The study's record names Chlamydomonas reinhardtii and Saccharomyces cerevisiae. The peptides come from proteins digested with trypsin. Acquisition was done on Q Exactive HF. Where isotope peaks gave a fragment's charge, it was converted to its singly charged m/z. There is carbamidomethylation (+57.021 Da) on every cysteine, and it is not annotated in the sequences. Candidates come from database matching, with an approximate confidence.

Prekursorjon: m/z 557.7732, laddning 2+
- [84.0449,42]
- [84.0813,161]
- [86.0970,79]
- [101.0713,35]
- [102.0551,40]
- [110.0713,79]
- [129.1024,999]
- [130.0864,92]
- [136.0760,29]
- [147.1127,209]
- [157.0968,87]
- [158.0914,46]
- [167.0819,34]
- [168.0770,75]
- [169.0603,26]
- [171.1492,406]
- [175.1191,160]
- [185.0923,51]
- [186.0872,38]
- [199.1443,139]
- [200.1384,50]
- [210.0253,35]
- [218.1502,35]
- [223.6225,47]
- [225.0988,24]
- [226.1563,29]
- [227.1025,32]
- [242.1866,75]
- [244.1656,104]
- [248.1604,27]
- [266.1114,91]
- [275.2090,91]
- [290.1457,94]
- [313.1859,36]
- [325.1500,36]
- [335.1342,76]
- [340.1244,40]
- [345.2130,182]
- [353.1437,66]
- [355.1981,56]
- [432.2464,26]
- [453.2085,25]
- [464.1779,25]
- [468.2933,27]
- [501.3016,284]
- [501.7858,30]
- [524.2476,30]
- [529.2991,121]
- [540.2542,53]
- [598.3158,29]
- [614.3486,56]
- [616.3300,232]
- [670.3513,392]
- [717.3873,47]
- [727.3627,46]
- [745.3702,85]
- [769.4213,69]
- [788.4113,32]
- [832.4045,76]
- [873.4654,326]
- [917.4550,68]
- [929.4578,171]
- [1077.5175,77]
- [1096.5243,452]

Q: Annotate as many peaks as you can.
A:
y1 147.1127
y2 248.1604
y3 345.2130
y4 432.2464
y5 529.2991
y6 616.3300
y7 745.3702
y8 832.4045
y9 929.4578
b2 186.0872
y1-H2O 129.1024
y1-NH3 130.0864
y6-H2O 598.3158
y7-H2O 727.3627
b2-H2O 168.0770
b2-NH3 169.0603
b3-NH3 266.1114
b4-NH3 353.1437
a1 101.0713
a2 158.0914
imm. E-H2O 84.0449
imm. K-NH3 84.0813
imm. E 102.0551

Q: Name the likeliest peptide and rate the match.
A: QGPSESPSPTK (confident)

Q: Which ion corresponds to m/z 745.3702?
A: At m/z 745.3702: y7, corresponding to the last 7 residues (ESPSPTK), charge 1+.

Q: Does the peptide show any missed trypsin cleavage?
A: Count: 0.